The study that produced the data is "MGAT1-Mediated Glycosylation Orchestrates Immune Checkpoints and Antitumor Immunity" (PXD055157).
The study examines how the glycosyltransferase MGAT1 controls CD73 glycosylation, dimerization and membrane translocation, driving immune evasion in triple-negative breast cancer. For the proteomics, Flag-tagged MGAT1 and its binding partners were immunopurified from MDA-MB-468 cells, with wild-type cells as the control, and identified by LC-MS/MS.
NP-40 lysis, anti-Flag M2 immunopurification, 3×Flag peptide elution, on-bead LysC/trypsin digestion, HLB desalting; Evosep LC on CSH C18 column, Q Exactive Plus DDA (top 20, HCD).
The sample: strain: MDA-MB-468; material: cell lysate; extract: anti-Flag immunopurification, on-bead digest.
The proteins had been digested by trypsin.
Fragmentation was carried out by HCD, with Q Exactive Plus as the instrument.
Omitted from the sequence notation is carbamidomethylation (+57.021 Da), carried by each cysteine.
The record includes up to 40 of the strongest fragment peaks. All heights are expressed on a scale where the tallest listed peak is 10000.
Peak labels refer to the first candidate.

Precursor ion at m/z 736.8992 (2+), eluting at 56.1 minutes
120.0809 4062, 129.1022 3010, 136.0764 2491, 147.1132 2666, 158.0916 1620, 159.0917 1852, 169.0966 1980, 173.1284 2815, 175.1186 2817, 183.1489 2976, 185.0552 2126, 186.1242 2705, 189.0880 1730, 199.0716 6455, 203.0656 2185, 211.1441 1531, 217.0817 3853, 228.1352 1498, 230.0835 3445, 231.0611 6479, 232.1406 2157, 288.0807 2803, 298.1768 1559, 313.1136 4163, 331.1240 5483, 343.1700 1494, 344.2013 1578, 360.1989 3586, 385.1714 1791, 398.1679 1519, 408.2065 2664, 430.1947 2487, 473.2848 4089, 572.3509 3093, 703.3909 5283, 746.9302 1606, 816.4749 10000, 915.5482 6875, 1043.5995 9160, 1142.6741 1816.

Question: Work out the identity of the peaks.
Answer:
y1+: 175.1186
y2+: 232.1406
y4+: 360.1989
y5+: 473.2848
y6+: 572.3509
y7+: 703.3909
y8+: 816.4749
y9+: 915.5482
y10+: 1043.5995
y11+: 1142.6741
b2+: 217.0817
b3+: 331.1240
b4+: 430.1947
y1-NH3+: 158.0916
y4-NH3+: 343.1700
b2-H2O+: 199.0716
b3-H2O+: 313.1136
a2+: 189.0880
VQ internal: 228.1352
VLM internal: 344.2013

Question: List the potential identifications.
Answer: DTNVQVLMVLGAGR [very strong]